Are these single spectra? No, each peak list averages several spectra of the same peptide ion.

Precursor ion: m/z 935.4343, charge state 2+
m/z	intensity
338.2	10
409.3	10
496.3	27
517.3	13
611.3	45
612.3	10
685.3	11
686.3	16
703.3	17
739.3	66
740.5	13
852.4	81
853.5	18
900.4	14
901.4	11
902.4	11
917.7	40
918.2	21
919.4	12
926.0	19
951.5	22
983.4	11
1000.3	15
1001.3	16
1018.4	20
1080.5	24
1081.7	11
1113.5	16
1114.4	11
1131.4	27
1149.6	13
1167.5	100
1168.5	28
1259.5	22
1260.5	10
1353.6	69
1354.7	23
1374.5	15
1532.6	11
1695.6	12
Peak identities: 338.2 y2, 409.3 y3, 496.3 y4, 611.3 y5, 739.3 y6, 852.4 y7, 951.5 y8, 1080.5 y9, 1167.5 y10, 1353.6 y11, 517.3 b5, 703.3 b6, 1018.4 b9, 1131.4 b10, 1259.5 b11, 1374.5 b12, 1532.6 b14, 1695.6 b15, 1149.6 y10-H2O, 685.3 b6-H2O, 686.3 b6-NH3, 1001.3 b9-NH3, 1113.5 b10-H2O, 612.3 y5 iso1, 853.5 y7 iso1, 1081.7 y9 iso1, 1114.4 b10-H2O iso1, 1168.5 y10 iso1, 1260.5 b11 iso1, 1354.7 y11 iso1
Proposed peptide: SDSNLWSEVLQDSAYR
Confidence in the match: 99%
Matched intensity: 82%
From protein: Probable clathrin heavy chain (chc1, Q10161)
Protein's organism: Schizosaccharomyces pombe
Stretches of unproven order: S1-L5

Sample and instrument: Species of origin: Schizosaccharomyces pombe. The method of fragmentation was CID. The fragment scans are low resolution (about ±0.5 m/z).